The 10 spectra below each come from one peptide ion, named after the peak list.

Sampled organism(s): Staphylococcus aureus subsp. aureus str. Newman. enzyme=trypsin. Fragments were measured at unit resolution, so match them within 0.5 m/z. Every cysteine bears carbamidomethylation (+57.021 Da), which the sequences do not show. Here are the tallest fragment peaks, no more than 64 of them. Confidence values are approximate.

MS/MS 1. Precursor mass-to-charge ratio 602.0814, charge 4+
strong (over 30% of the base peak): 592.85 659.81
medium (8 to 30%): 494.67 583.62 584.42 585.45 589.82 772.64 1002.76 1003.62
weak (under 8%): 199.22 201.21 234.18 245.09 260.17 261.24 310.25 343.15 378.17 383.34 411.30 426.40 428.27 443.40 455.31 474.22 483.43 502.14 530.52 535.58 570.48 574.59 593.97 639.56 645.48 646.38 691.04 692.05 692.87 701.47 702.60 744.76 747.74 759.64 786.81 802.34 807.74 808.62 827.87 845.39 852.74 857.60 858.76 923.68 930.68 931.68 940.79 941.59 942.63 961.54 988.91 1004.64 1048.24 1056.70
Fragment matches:
m/z 659.81: y18^3
m/z 589.82: y16^3
m/z 201.21: b2
Call: EAEVPIIVAVNKIDKPTSNPDR (90%)

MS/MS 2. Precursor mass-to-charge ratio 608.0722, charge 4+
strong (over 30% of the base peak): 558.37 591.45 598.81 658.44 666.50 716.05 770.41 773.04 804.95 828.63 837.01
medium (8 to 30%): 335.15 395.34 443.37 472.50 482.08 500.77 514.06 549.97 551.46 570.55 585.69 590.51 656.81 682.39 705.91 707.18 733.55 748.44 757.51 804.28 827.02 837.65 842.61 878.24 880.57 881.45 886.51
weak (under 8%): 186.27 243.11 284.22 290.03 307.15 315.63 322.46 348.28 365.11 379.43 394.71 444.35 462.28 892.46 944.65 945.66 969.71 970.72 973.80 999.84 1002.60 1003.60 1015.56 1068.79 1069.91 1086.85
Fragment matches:
m/z 773.04: y14^2
m/z 666.50: y12^2
m/z 837.01: y15^2
m/z 658.44: b6
m/z 591.45: y16^3
m/z 558.37: y15^3
m/z 716.05: y13^2
m/z 705.91: y19^3
m/z 748.44: y20^3
m/z 549.97: b10^2
m/z 757.51: b7
m/z 886.51: y16^2
m/z 656.81: y18^3
m/z 443.37: b8^2
m/z 462.28: b4
m/z 379.43: b7^2
m/z 243.11: y2-NH3
Call: DAKFPVVQNVNAQGETDKEVIK (90%)

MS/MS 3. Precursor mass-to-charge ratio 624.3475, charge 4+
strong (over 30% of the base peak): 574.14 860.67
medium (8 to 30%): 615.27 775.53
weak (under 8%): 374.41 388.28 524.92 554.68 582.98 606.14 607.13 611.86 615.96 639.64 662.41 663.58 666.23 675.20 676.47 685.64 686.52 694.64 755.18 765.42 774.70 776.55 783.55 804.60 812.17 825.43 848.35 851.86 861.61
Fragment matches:
m/z 574.14: b12^2 or y16^3
m/z 860.67: y16^2
m/z 775.53: b8
m/z 662.41: b7
m/z 776.55: b8 iso1
m/z 582.98: y10^2
m/z 812.17: y15^2
m/z 675.20: y12^2
m/z 755.18: y13^2
m/z 663.58: b7 iso1
m/z 388.28: b8^2
Call: LGHAIVALPGGCAIGSRPIEQHIK (90%)

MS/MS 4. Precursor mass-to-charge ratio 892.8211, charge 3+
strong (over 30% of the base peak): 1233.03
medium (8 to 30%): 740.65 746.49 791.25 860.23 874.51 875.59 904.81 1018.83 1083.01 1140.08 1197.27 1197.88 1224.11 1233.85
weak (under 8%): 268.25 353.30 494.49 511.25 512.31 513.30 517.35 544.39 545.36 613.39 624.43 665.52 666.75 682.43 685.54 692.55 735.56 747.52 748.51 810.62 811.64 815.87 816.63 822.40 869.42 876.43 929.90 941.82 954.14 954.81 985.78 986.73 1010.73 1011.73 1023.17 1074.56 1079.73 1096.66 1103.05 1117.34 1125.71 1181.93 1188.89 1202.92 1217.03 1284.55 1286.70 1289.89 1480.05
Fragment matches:
m/z 1233.03: y21^2
m/z 1197.27: y20^2
m/z 860.23: y22^3
m/z 1140.08: y19^2
m/z 791.25: y13^2
m/z 1083.01: y18^2 or b19-H2O^2
m/z 740.65: y12^2
m/z 1018.83: y17^2
m/z 1224.11: y21-H2O^2 or y21-NH3^2
m/z 904.81: y15^2
m/z 954.14: y16^2
m/z 613.39: a6
m/z 1125.71: y9
m/z 869.42: b8
m/z 1096.66: b10
m/z 1480.05: y12
Call: VLADNQEVNLTPKEYELLIYLAK (99%)

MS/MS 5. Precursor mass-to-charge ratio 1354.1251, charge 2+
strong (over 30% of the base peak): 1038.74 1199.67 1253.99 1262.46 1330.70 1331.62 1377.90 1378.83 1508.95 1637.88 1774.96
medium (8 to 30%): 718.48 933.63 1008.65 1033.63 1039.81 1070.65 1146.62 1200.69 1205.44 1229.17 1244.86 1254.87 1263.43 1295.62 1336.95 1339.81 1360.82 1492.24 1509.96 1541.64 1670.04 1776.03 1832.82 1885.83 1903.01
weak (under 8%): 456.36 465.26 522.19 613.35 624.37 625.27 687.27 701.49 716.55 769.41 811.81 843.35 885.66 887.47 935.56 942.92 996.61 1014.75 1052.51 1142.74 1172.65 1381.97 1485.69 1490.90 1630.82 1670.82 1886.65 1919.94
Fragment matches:
m/z 1377.90: y13
m/z 1330.70: b11
m/z 1378.83: y13 iso1
m/z 1331.62: b11 iso1
m/z 1262.46: y22^2
m/z 1199.67: b10
m/z 1508.95: y14
m/z 1637.88: y15
m/z 1038.74: y9
m/z 1774.96: y16
m/z 1205.44: y21^2
m/z 1776.03: y16 iso1
m/z 1200.69: b10 iso1
m/z 1070.65: b9
m/z 1903.01: y17
m/z 1832.82: b16
m/z 1039.81: y9 iso1
m/z 1670.04: b15
m/z 1509.96: y14 iso1
m/z 933.63: b8
m/z 1360.82: y13-NH3
m/z 1033.63: y18^2
m/z 1052.51: b9-H2O
m/z 1490.90: y14-H2O
m/z 456.36: y4-H2O
m/z 1919.94: b17
m/z 625.27: b6-NH3
m/z 624.37: b6-H2O
Call: SPNTEIYQHEMPGGQYSNLSQQAK (99%)

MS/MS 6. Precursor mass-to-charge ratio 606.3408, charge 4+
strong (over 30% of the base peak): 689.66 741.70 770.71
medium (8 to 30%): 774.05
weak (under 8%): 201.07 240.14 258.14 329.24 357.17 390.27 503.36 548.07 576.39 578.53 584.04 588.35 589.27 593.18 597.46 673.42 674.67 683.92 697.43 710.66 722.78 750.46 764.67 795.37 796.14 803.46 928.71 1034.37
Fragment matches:
m/z 689.66: y18^3
m/z 741.70: y20^3
m/z 770.71: y21^3
m/z 329.24: a4
m/z 548.07: y14^3
m/z 722.78: y19^3
m/z 578.53: y10^2
Call: ISGVPIVDNKEDRNLVGILTNR (99%)

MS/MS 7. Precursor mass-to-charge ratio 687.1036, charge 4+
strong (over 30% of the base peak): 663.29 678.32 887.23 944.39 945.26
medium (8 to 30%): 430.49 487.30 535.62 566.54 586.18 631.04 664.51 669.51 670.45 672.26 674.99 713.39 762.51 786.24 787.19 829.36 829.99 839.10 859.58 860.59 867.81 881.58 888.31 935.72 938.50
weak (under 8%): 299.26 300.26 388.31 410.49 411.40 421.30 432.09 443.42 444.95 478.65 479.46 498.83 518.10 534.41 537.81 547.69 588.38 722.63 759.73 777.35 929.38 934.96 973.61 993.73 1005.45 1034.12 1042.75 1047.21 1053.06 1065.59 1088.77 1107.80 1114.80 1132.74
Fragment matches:
m/z 944.39: b18^2
m/z 663.29: y5
m/z 887.23: b17^2
m/z 786.24: b15^2
m/z 859.58: y7
m/z 487.30: y8^2
m/z 860.59: y7 iso1
m/z 762.51: y6
m/z 566.54: b11^2
m/z 829.36: b16^2
m/z 534.41: y4
m/z 588.38: y10^2
m/z 973.61: y8
m/z 1088.77: y9
m/z 1114.80: b11-NH3
Call: [Gln->pyro-Glu]-QLGSTHIVVGRPITQSDNPVESYHK (90%)

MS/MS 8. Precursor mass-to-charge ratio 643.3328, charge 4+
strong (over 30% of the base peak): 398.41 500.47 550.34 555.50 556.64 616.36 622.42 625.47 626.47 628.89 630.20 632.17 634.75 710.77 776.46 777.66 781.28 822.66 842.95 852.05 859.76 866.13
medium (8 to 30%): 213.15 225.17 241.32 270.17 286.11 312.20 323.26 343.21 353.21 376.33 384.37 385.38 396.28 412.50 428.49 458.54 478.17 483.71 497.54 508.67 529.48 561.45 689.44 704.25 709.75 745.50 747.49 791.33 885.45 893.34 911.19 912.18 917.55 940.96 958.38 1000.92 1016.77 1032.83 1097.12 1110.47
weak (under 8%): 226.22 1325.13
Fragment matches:
m/z 777.66: b16^2
m/z 852.05: y15^2
m/z 555.50: b6
m/z 561.45: y4
m/z 791.33: y6
m/z 958.38: y17^2
m/z 508.67: y8^2
m/z 396.28: y6^2
m/z 1016.77: y8
m/z 940.96: b19^2
m/z 213.15: b2
m/z 343.21: y2-H2O
Call: VLDGAVTVLDAQSGVEPQTETVWR (90%)

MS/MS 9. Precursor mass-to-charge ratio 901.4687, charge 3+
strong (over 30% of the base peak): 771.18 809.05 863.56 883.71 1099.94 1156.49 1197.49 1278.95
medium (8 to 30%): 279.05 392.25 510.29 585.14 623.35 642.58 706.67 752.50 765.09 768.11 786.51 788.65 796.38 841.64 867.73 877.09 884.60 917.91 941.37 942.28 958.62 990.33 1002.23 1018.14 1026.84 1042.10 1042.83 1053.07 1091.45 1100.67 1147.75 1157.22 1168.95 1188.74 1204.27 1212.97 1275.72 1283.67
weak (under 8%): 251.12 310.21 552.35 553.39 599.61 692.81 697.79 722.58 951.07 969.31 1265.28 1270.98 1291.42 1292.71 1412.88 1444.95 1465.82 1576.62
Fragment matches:
m/z 1099.94: y18^2
m/z 1156.49: y19^2
m/z 809.05: y20^3
m/z 863.56: y21^3
m/z 771.18: y12^2 or y19^3
m/z 1197.49: b20^2
m/z 1278.95: b21^2
m/z 1212.97: y20^2
m/z 941.37: y15^2
m/z 706.67: y11^2
m/z 877.09: y14^2
m/z 841.64: b14^2
m/z 1042.10: y17^2
m/z 642.58: y10^2
m/z 392.25: b3
m/z 1283.67: y10
m/z 279.05: b2
m/z 585.14: y14^3 or y9^2
m/z 768.11: b13^2
m/z 310.21: y2
m/z 1291.42: b11
m/z 599.61: b15^3
m/z 251.12: a2
Call: DYLIDSDKLVEKDFNKNELIYK (99%)

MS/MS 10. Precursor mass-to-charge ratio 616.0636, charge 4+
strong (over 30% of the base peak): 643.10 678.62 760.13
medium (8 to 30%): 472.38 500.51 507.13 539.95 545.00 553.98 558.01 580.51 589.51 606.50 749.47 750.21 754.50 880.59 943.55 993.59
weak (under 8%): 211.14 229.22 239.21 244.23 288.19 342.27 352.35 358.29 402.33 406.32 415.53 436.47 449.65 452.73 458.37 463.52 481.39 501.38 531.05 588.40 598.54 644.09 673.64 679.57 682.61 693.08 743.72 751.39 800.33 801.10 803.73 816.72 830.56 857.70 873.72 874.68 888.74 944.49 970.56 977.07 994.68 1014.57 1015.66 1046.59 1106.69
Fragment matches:
m/z 678.62: y12^2
m/z 643.10: y11^2
m/z 760.13: y13^2
m/z 553.98: b9^2
m/z 589.51: b10^2
m/z 507.13: y13^3
m/z 545.00: y14^3 or b9-H2O^2
m/z 943.55: b8
m/z 558.01: y9^2
m/z 754.50: y19^3
m/z 500.51: y8^2
m/z 580.51: b10-H2O^2
m/z 472.38: b8^2
m/z 458.37: a4
m/z 830.56: b7
m/z 816.72: y14^2
m/z 944.49: b8 iso1
Call: AEERNDDLYAGIDLINNKLER (99%)